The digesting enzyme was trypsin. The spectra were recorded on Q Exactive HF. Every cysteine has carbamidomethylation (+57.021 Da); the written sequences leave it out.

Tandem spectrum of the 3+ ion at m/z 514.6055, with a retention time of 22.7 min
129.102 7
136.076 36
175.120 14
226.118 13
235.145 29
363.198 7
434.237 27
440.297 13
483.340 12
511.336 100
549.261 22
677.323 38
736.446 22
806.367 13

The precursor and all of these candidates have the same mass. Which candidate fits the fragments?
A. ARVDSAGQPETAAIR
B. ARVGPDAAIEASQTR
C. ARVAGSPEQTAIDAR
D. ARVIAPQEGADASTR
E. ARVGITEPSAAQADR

Answer: D
Per candidate, the matched b and y ions number 1 for A, 1 for B, 1 for C, 9 for D and 1 for E.

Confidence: 99%
Ions assigned: 175.120: y1 | 363.198: y3 | 434.237: y4 | 549.261: y5 | 677.323: y7 | 806.367: y8 | 440.297: b4 | 511.336: b5 | 736.446: b7 | 483.340: a5 | 226.118: int. PQ